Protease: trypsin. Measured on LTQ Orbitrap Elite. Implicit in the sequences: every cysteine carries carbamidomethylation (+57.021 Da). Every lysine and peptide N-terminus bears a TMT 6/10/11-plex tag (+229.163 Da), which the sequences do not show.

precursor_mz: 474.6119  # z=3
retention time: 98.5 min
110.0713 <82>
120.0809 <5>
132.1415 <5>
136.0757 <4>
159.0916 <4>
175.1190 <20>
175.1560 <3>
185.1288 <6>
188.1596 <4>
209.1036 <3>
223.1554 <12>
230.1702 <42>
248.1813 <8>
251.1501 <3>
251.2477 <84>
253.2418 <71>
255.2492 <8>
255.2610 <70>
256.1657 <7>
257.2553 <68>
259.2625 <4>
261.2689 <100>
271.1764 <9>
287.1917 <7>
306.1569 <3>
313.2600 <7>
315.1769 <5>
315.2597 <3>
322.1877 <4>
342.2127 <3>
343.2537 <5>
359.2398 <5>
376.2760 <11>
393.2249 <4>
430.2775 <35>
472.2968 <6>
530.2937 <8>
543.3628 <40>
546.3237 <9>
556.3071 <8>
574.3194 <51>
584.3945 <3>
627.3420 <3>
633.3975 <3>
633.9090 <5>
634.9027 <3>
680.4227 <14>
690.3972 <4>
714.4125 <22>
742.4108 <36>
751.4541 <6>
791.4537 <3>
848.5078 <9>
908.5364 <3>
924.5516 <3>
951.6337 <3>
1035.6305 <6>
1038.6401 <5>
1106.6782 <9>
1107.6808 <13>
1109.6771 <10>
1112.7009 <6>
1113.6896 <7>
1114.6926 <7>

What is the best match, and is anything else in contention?
GWTPAHIAAIR
Est. probability: 99%
Other contenders: -

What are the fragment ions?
{"175.1190": "y1", "359.2398": "y3", "430.2775": "y4", "543.3628": "y5", "680.4227": "y6", "751.4541": "y7", "848.5078": "y8", "287.1917": "b1", "574.3194": "b3", "742.4108": "b5", "271.1764": "y2-NH3", "342.2127": "y3-NH3", "556.3071": "b3-H2O", "546.3237": "a3", "714.4125": "a5", "256.1657": "int IAA", "306.1569": "int PAH", "322.1877": "int AHI", "393.2249": "int AHIA", "110.0713": "imm(H)", "159.0916": "imm(W)", "230.1702": "cleaved tag"}